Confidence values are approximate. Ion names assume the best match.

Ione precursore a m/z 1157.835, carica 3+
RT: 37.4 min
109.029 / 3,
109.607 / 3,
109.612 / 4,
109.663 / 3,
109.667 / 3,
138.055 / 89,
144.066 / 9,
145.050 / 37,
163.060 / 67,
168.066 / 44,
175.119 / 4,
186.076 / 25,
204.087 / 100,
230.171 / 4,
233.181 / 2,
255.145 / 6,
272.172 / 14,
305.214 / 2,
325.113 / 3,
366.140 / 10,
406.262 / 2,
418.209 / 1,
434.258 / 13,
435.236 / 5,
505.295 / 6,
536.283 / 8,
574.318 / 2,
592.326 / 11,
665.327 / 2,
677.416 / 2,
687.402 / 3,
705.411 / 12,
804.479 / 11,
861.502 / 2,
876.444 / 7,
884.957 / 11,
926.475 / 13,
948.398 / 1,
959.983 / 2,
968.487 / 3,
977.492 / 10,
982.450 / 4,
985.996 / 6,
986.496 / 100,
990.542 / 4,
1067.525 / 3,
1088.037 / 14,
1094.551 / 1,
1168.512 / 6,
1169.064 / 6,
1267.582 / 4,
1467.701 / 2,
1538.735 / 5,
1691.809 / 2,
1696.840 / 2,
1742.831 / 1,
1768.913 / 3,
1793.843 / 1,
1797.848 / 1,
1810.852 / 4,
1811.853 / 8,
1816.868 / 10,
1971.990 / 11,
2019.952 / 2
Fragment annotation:
| m/z | ion |
|---|---|
| 175.12 | y1 |
| 272.17 | y2 |
| 435.24 | y3 |
| 536.28 | y4 |
| 665.33 | y5 |
| 434.26 | b1 |
| 505.30 | b2 |
| 592.33 | b3 |
| 705.41 | b4 |
| 804.48 | b5 |
| 861.50 | b6 |
| 990.54 | b7 |
| 255.15 | y2-NH3 |
| 418.21 | y3-NH3 |
| 948.40 | y8-NH3 |
| 574.32 | b3-H2O |
| 687.40 | b4-H2O |
| 406.26 | a1 |
| 677.42 | a4 |
| 138.06 | HexNAc fragment |
| 144.07 | HexNAc fragment |
| 168.07 | HexNAc-2H2O |
| 186.08 | HexNAc-H2O |
| 204.09 | HexNAc |
| 366.14 | HexHexNAc |
| 884.96 | Y0^2+ |
| 986.50 | Y1^2+ |
| 1088.04 | Y2^2+ |
| 1169.06 | Y3^2+ |
| 1768.91 | Y0 |
| 1971.99 | Y1 |
| 305.21 | intact tag |
Interpretation: (tmtpro)-EASIVGEN(HexNAc2Hex8)ETYPR, probability 90%
Formula: C134[13C]7H228N20[15N]2O77
Monoisotopic mass: 3470.4777 Da
Share of listed intensity explained: 71%
Bond coverage: 12 of 12
From protein: Protein sel-1 homolog 1 (SEL1L, Q9UBV2)

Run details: Organism of origin: Homo sapiens. Time-resolved IMPRINTS-CETSA was used to profile changes in protein thermal stability and abundance in HEK293 cells treated with urolithin. Cells from three biological replicates treated with DMSO or urolithin for 30 min, 2 h, 6 h and 12 h were heated and multiplexed with TMT16 labels, and each multiplex was fractionated before LC-MS. Sample details: strain: HEK293; material: cells; fraction: 18. The peptides result from digestion with trypsin. MS instrument: Q Exactive | fragmentation: HCD.